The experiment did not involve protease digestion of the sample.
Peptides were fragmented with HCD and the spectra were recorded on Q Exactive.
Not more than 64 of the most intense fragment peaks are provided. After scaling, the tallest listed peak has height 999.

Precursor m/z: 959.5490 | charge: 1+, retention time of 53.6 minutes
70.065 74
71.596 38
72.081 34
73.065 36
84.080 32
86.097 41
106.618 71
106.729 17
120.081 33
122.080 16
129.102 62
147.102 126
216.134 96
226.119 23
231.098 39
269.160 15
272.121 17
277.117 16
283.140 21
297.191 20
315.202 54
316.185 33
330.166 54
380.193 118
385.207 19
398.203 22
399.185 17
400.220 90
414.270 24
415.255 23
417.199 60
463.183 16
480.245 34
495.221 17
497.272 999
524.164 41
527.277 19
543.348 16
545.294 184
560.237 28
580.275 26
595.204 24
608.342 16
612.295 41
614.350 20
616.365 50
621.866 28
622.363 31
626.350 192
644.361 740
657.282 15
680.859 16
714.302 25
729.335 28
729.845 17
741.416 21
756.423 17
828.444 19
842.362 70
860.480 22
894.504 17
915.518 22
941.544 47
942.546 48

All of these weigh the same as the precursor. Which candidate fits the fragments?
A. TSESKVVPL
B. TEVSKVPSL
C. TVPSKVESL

TEVSKVPSL, labeled B.

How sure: 90%
Interpreted peaks: 316.185 y3+, 415.255 y4+, 543.348 y5+, 231.098 b2+, 330.166 b3+, 417.199 b4+, 545.294 b5+, 644.361 b6+, 741.416 b7+, 828.444 b8+, 399.185 b4-H2O+, 527.277 b5-H2O+, 626.350 b6-H2O+, 616.365 a6+, 297.191 int(VSK-H2O), 315.202 int(VSK), 414.270 int(VSKV), 70.065 imm P, 72.081 imm V, 84.080 imm K-NH3, 86.097 imm L/I